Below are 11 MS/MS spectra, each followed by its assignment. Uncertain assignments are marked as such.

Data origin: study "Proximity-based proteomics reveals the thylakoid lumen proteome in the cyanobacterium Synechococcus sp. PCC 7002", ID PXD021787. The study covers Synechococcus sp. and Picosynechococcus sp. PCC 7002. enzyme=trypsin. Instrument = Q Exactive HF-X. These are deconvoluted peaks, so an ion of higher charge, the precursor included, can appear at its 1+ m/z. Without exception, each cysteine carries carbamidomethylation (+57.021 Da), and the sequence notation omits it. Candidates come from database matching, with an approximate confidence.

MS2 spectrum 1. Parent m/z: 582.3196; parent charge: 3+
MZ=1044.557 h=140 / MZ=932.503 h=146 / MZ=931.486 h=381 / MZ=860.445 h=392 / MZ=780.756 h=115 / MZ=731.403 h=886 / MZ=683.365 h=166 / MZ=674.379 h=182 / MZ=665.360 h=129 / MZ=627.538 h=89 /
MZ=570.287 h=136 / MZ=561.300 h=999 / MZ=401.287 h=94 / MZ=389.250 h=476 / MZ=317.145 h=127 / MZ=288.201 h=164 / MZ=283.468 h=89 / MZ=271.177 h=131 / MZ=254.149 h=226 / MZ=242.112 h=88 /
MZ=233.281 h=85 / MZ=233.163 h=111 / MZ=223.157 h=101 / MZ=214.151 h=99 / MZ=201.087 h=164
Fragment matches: 288.20 y2, 389.25 y3, 561.30 y5, 674.38 y6, 731.40 y7, 860.45 y8, 931.49 y9, 1044.56 y10, 317.15 b4, 271.18 y2-NH3, 242.11 b3-H2O, 570.29 b7-H2O, 683.37 b8-H2O, 201.09 int(AE)
Peptide call: STAGIGTLLAEGIGDTIR (very strong)
Mods: none
Monoisotopic mass: 1743.9367 Da
Share of listed intensity explained: 78%
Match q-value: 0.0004

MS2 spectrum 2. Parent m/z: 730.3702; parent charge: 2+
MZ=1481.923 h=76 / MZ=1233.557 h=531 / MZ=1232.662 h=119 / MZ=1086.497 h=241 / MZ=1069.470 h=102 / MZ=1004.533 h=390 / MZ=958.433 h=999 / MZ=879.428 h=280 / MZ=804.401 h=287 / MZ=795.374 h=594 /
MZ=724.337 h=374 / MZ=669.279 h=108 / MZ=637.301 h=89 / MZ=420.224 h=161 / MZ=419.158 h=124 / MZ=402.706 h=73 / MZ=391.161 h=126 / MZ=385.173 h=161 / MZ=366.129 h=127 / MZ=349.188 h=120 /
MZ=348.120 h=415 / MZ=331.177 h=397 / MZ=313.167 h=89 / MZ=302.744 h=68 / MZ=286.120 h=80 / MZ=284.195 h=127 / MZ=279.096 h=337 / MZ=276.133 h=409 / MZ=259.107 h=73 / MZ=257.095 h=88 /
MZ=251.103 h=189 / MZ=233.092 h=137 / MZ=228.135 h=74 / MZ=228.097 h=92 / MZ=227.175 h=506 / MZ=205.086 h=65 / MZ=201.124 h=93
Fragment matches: 637.30 y5, 724.34 y6, 795.37 y7, 958.43 y8, 1086.50 y9, 1233.56 y10, 227.18 b2, 1069.47 y9-NH3, 276.13 int(FQ)
Peptide call: LIFQYASFNNSR (very strong)
Mods: none
Monoisotopic mass: 1458.7256 Da
Share of listed intensity explained: 46%
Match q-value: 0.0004

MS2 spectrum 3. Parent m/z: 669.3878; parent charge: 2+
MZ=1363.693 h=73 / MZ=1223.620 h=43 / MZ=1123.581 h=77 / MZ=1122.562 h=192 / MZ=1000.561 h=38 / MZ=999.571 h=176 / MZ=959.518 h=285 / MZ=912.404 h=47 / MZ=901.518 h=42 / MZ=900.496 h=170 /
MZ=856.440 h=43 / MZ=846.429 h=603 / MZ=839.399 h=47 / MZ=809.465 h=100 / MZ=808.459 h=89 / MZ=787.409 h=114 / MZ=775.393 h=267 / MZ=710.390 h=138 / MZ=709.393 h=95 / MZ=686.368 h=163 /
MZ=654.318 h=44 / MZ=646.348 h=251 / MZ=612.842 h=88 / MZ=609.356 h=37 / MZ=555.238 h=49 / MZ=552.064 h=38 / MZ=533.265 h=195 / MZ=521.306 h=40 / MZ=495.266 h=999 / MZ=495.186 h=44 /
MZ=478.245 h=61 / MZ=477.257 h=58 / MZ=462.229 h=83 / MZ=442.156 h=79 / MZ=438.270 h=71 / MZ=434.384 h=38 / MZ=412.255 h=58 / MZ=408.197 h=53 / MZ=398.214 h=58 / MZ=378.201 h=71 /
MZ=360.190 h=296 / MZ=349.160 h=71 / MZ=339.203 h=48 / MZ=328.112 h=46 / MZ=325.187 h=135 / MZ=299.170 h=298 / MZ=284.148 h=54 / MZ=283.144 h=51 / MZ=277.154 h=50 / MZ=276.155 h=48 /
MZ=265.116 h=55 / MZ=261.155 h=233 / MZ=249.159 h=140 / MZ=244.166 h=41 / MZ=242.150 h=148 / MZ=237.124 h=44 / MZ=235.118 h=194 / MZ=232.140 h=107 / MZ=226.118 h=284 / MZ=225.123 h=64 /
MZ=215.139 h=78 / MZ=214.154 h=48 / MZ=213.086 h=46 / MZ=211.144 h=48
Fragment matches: 276.16 y2, 686.37 y6, 787.41 y7, 900.50 y8, 999.57 y9, 612.84 y11++, 211.14 b2, 339.20 b3, 438.27 b4
Peptide call: IPQVLTPEALEK (strong)
Mods: none
Monoisotopic mass: 1336.7602 Da
Share of listed intensity explained: 12%
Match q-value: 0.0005

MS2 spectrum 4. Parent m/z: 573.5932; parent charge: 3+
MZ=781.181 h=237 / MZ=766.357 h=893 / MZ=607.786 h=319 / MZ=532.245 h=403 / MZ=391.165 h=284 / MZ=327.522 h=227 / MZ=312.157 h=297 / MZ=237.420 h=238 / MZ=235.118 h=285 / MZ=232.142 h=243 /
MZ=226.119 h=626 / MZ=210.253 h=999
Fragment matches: 232.14 y2, 532.25 y6, 766.36 y8, 607.79 y12++, 391.17 b4, 226.12 b3-H2O, 235.12 int(HP), 312.16 int(PVD)
Peptide call: GSVM(ox)NPVDHPHGGGEGR (strong)
Mods: oxidation on M4
Monoisotopic mass: 1717.7591 Da
Share of listed intensity explained: 66%
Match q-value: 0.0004

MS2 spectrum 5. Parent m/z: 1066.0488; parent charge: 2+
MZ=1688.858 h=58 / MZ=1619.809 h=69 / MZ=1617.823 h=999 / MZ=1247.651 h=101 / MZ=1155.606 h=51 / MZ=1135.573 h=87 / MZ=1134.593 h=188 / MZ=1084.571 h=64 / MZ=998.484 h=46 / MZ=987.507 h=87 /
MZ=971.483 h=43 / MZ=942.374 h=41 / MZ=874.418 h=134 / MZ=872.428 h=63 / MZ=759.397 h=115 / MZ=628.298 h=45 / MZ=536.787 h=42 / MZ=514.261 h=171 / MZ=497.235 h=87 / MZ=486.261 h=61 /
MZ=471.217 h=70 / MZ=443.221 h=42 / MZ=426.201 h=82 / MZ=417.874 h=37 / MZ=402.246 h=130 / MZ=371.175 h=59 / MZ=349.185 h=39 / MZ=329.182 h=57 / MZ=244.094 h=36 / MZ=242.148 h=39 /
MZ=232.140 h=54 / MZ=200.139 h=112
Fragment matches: 232.14 y2, 402.25 y4, 759.40 y7, 874.42 y8, 987.51 y9, 1247.65 y11, 1617.82 y14, 1688.86 y15, 200.14 b2, 329.18 b3, 443.22 b4, 514.26 b5, 426.20 b4-NH3, 497.24 b5-NH3, 244.09 int(EN), 371.18 int(PCL)
Peptide call: AKENAPCLIFIDEIDAVGR (very strong)
Mods: only the fixed ones
Monoisotopic mass: 2130.0779 Da
Share of listed intensity explained: 70%
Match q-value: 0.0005

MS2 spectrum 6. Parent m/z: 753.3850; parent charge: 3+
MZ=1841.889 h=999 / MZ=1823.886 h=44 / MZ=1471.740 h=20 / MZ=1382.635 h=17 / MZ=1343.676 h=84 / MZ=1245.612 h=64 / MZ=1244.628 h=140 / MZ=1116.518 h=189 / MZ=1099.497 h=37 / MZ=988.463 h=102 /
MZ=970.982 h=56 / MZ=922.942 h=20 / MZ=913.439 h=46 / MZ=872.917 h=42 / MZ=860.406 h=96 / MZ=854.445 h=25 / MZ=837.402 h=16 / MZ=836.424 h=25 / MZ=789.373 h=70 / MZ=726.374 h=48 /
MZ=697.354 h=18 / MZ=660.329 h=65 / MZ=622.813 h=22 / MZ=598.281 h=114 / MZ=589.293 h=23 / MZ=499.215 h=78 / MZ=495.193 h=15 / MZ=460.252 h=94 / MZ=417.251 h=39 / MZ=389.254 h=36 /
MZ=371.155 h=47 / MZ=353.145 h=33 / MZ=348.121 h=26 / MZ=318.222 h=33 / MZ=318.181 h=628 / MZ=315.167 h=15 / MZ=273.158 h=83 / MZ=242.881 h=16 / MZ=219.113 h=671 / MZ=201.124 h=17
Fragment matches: 460.25 y4, 589.29 y5, 660.33 y6, 789.37 y7, 860.41 y8, 988.46 y9, 1116.52 y10, 1244.63 y11, 622.81 y11++, 1343.68 y12, 1471.74 y13, 872.92 y16++, 1841.89 y17, 970.98 y18++, 219.11 b2, 318.18 b3, 417.25 b4, 1099.50 y10-NH3, 1823.89 y17-H2O, 726.37 b14-H2O++, 389.25 a4, 371.16 int(PGSE), 499.22 int(PGSEQ), 598.28 int(PGSEQV)
Peptide call: AFVVPGSEQVKQQAEAEGLDR (very strong)
Mods: none
Monoisotopic mass: 2257.1339 Da
Share of listed intensity explained: 89%
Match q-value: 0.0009

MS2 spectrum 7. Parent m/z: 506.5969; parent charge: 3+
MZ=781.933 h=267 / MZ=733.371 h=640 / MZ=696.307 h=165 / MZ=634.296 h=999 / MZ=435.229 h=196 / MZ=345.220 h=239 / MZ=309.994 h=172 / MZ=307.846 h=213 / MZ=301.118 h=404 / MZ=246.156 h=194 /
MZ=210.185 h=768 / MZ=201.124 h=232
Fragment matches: 246.16 y2, 345.22 y3, 634.30 y5, 733.37 y6, 201.12 int(SI)
Peptide call: QKDSIGGVVECVAR (strong)
Mods: only the fixed ones
Monoisotopic mass: 1516.7668 Da
Share of listed intensity explained: 51%
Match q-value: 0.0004

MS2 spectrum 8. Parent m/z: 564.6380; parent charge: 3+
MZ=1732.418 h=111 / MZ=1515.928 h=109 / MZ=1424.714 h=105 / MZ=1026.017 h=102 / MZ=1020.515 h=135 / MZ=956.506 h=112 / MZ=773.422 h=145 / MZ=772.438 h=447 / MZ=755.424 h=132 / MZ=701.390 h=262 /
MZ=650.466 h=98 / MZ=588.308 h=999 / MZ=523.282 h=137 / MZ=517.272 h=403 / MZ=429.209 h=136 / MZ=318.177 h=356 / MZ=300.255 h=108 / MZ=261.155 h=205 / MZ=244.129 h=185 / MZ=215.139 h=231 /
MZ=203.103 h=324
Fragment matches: 261.16 y3, 318.18 y4, 517.27 y6, 588.31 y7, 701.39 y8, 772.44 y9, 1020.52 y11, 203.10 b2, 244.13 y3-NH3, 429.21 y5-NH3, 755.42 b8-H2O, 215.14 int(TL)
Peptide call: TTLTAAITM(ox)ALAAQGGGK (strong)
Mods: oxidation on M9
Monoisotopic mass: 1690.8924 Da
Share of listed intensity explained: 79%
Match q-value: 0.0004

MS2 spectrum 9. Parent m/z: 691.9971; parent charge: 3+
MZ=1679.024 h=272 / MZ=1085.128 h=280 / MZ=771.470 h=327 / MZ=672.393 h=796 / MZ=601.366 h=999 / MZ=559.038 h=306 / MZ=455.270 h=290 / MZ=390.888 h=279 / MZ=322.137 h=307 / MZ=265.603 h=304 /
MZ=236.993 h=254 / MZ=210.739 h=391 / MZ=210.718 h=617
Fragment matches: 601.37 y6, 672.39 y7, 771.47 y8, 322.14 b3
Peptide call: TGYTGEDGFEVM(ox)VAPTAGKK (weak)

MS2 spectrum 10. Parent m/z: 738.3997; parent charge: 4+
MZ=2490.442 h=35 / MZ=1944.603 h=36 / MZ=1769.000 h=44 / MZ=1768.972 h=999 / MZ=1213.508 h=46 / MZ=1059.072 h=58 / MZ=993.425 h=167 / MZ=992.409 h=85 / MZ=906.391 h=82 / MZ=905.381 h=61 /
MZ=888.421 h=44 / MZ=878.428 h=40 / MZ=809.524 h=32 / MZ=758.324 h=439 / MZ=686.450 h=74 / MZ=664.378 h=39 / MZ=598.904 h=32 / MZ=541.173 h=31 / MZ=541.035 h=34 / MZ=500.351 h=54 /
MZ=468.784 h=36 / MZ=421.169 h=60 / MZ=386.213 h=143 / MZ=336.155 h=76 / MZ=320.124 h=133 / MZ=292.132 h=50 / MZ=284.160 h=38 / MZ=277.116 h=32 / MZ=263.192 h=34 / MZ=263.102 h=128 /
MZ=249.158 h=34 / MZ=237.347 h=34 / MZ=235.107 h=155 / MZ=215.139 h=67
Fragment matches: 500.35 y4, 686.45 y6, 1768.97 y16, 215.14 b2, 284.16 b3-H2O, 292.13 int(SGF), 336.16 int(TAY), 421.17 int(SGFE)
Peptide call: LTSGFEVTAYIPGIGHNLQEHSVVLIR (weak)

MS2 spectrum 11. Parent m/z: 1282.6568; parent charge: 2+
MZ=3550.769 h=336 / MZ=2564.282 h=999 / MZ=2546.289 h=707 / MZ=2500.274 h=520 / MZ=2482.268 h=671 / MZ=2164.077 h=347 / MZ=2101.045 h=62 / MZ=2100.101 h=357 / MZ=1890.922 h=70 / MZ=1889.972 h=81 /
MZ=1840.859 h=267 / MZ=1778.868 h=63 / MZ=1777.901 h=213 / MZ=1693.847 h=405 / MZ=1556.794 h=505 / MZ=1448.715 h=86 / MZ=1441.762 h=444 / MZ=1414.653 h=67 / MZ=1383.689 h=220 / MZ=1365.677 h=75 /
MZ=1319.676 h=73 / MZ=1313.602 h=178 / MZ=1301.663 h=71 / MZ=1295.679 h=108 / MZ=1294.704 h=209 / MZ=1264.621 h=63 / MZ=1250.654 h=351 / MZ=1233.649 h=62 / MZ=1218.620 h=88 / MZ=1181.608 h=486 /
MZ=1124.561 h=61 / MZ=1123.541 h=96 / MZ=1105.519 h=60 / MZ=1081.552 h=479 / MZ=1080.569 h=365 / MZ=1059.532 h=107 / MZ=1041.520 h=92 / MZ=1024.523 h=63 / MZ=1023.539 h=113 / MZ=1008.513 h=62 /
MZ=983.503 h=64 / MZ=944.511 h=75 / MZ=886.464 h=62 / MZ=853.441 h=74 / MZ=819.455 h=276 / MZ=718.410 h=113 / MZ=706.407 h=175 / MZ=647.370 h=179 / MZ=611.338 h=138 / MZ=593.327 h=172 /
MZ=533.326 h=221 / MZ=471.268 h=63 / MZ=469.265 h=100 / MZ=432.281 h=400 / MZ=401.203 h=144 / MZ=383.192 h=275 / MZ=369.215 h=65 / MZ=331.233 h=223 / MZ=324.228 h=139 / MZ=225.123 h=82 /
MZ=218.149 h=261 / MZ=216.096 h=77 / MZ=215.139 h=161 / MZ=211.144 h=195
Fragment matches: 218.15 y2, 331.23 y3, 432.28 y4, 533.33 y5, 647.37 y6, 718.41 y7, 819.46 y8, 1023.54 y10, 1080.57 y11, 1181.61 y12, 1294.70 y13, 1441.76 y14, 1556.79 y15, 1693.85 y16, 1840.86 y17, 2164.08 y20, 401.20 b4, 611.34 b6, 1008.51 b9, 1123.54 b10, 1383.69 b12, 1889.97 y18-CH4SO, 2100.10 y20-CH4SO, 1124.56 y21-NH3++, 225.12 b2-H2O, 383.19 b4-H2O, 593.33 b6-H2O, 706.41 b7-H2O, 853.44 b8-H2O, 944.51 b9-CH4SO, 1105.52 b10-H2O, 1365.68 b12-H2O, 215.14 a2, 1250.65 precursor-CH4SO++, 2564.28 precursor, 211.14 int(PI), 216.10 int(NT), 324.23 int(PII), 369.22 int(IGTP)
Peptide call: EIGTPIIM(ox)HDFLTGGFTANTTLAK (very strong)
Mods: oxidation on M8
Monoisotopic mass: 2563.2992 Da
Share of listed intensity explained: 67%
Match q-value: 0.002